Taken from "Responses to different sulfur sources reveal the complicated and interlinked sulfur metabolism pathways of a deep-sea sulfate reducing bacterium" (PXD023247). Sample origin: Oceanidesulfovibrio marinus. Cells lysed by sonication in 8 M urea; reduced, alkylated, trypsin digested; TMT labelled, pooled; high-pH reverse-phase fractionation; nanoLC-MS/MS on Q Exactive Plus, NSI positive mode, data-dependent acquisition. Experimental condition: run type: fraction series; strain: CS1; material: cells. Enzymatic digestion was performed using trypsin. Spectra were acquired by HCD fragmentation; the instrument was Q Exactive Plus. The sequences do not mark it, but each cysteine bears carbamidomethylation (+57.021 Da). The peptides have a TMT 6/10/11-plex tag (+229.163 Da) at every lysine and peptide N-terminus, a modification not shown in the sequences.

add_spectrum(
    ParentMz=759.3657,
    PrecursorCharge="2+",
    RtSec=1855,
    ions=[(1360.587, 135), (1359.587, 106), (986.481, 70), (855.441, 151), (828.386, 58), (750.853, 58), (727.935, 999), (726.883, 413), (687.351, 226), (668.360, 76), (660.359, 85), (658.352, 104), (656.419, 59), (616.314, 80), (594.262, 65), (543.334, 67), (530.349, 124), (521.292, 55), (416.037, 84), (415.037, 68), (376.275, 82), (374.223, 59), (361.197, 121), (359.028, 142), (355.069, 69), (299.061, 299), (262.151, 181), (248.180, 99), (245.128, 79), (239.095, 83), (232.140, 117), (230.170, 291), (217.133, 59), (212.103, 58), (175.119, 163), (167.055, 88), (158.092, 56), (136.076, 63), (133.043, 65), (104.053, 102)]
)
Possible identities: {"GSFFCCQAVGR": "90%"}
Formula: C62[13C]4H101N18[15N]O18S2; Organism: Oceanidesulfovibrio marinus; Precursor neutral mass: 1516.717 Da
Assigned peaks:
* 175.119 = y1
* 232.140 = y2
* 374.223 = b2
* 521.292 = b3
* 668.360 = b4
* 828.386 = b5
* 158.092 = y1-NH3
* 750.853 = p-NH3++
* 133.043 = Imm-C(cam)
* 230.170 = intact tag